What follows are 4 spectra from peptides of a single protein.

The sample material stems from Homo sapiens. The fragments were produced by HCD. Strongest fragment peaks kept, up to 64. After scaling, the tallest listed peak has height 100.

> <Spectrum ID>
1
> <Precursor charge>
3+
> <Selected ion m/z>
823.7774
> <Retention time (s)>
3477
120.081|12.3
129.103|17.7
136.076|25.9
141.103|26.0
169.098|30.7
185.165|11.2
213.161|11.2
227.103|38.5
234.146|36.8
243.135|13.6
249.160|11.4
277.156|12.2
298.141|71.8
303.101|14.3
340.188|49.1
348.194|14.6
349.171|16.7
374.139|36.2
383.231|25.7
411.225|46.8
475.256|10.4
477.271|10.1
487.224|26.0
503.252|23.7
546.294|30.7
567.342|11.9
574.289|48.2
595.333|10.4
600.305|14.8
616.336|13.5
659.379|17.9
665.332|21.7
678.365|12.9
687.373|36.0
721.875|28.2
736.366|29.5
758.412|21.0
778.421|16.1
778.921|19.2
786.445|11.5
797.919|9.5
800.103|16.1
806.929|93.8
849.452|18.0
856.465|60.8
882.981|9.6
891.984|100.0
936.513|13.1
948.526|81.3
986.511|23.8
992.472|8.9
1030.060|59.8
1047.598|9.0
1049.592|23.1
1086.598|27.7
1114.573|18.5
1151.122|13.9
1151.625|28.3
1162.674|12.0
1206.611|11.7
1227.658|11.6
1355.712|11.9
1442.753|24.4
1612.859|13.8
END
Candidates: {"APELYIAVGISGAIQHLAGMKDSK": "high, 99%"}
Fragment annotation:
y18^2: 891.98
y16^2: 806.93
y19^2: 948.53
b3: 298.14
y17^2: 856.47
y20^2: 1030.06
PEL internal: 340.19
b5: 574.29
b4: 411.23
PE internal: 227.10
y2: 234.15
b6: 687.37
a5: 546.29
b2: 169.10
y7: 736.37
y22^2 iso1: 1151.63
y14^2: 721.88
y21^2: 1086.60
a2: 141.10
Imm-Y: 136.08
a4: 383.23
y14: 1442.75
y9: 986.51
PELY internal: 503.25
y6: 665.33
b7: 758.41
y15^2 iso1: 778.92
y10: 1114.57
y8: 849.45
a6: 659.38
y1-H2O: 129.10
y3: 349.17
y23^3: 800.10
y15^2: 778.42
YIA internal: 348.19
y22^2: 1151.12
y16: 1612.86
EL internal: 243.14
PELYI internal: 616.34
y13^2: 678.37
LY internal: 277.16
y13: 1355.71
y11: 1227.66
LY-CO internal: 249.16
y4: 477.27
y18-H2O^2: 882.98
y16-H2O^2: 797.92

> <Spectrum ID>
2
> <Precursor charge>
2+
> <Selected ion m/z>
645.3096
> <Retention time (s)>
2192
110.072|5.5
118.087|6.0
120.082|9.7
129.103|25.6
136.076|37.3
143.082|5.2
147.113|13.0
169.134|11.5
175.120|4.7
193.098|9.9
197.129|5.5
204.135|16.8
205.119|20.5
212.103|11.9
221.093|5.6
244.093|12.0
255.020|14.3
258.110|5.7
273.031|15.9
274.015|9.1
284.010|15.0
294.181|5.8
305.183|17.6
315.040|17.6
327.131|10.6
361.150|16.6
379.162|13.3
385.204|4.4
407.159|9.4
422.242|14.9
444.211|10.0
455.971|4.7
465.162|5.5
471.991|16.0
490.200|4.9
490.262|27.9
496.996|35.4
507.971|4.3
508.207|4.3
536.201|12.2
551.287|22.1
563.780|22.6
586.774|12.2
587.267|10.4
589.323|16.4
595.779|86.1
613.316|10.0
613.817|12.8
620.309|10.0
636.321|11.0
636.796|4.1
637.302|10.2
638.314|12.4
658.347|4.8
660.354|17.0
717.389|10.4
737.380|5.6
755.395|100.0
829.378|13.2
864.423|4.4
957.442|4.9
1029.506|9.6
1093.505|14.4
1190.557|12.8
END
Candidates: {"VPNDM(ox)QVGQTGK": "high, 99%"}
Fragment annotation:
y11^2: 595.78
y5: 490.26
y1-H2O: 129.10
y11-CH4SO^2: 563.78
y3: 305.18
y2: 204.14
y10: 1093.51
y1: 147.11
y11: 1190.56
precursor-CH4SO^2 iso1: 613.82
y11-H2O^2: 586.77
a2: 169.13
PND internal: 327.13
y7: 717.39
y11-NH3^2: 587.27
precursor-CH4SO^2: 613.32
b2: 197.13
DM(ox)QV internal: 490.20
y8: 864.42
precursor-NH3^2: 636.80

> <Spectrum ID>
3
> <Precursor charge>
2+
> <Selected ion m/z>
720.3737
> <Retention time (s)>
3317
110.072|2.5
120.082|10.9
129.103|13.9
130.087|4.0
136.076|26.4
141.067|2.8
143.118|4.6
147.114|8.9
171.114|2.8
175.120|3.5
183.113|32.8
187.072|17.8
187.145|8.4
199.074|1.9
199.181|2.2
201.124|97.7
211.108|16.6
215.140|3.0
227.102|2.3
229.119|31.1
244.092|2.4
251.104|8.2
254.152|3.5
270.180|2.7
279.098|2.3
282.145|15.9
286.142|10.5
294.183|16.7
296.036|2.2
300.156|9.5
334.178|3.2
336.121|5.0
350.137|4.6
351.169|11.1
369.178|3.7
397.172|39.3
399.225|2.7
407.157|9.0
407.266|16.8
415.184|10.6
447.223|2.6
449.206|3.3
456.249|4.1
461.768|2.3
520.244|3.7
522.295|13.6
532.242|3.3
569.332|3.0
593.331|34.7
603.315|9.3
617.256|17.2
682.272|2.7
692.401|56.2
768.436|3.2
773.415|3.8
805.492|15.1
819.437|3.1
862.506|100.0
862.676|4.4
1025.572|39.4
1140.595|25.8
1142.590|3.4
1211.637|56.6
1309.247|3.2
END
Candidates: {"Q(deam)VADYGIVADLFK": "high, 99%"}
Fragment annotation:
y8: 862.51
a2: 201.12
y11: 1211.64
y6: 692.40
y9: 1025.57
b4-H2O: 397.17
y5: 593.33
b2: 229.12
Imm-Y: 136.08
y10: 1140.60
AD internal: 187.07
b6-H2O: 617.26
y3: 407.27
y2: 294.18
b2-H2O: 211.11
b3-H2O: 282.15
y7: 805.49
y1-H2O: 129.10
y4: 522.30
Imm-F: 120.08
b4: 415.18
VAD internal: 286.14
b3: 300.16
ADYG internal: 407.16
y1: 147.11
DY-CO internal: 251.10
DYG internal: 336.12
VA-CO internal: 143.12
ADY internal: 350.14
y1-NH3: 130.09
VADY internal: 449.21
YGI internal: 334.18
VA internal: 171.11
GIV internal: 270.18
IVAD internal: 399.23
ADLF internal: 447.22
DY internal: 279.10

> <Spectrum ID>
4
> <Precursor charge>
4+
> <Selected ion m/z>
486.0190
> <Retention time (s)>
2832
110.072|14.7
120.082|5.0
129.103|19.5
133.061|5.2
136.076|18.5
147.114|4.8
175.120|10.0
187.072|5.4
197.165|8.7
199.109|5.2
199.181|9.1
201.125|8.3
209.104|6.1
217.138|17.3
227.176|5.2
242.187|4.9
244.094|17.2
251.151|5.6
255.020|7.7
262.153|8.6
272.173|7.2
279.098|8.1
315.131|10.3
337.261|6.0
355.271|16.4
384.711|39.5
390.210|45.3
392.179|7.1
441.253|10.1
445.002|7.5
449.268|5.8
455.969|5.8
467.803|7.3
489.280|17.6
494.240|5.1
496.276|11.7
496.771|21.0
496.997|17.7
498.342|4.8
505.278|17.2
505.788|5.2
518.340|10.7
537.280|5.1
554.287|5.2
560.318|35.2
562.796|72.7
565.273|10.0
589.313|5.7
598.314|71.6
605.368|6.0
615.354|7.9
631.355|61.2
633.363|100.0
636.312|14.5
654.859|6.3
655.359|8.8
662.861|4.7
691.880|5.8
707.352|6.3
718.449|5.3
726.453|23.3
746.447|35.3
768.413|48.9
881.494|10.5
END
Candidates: {"KLLYDLADQLHAAVGASR": "high, 99%"}
Fragment annotation:
b5: 633.36
y11^2: 562.80
y12^2: 598.31
y7: 631.36
y8: 768.41
y4: 390.21
y8^2: 384.71
b6: 746.45
y6: 560.32
y10-NH3^2: 496.77
Imm-Y: 136.08
y5: 489.28
y10^2: 505.28
DQ internal: 244.09
b3: 355.27
Imm-H: 110.07
y10-H2O^2: 496.28
b4: 518.34
y9: 881.49
ADQ internal: 315.13
y9^2: 441.25
y1: 175.12
LL-CO internal: 199.18
y13^2 iso1: 655.36
y2: 262.15
YD internal: 279.10
b5-H2O: 615.35
y13^2: 654.86
HA internal: 209.10
a5: 605.37
b3-H2O: 337.26
y12-H2O^2: 589.31
LH internal: 251.15
AD internal: 187.07
a6: 718.45
LL internal: 227.18
y11-NH3^2: 554.29
DQLH internal: 494.24
b2: 242.19

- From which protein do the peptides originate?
  Electron transfer flavoprotein subunit alpha, mitochondrial (ETFA, P13804).

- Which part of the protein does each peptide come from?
  KLLYDLADQLHAAVGASR (232-249), VPNDMQVGQTGK (257-268), APELYIAVGISGAIQHLAGMKDSK (271-294), QVADYGIVADLFK (309-321).

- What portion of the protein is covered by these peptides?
  Sequence coverage is 20% (67 of 333 residues).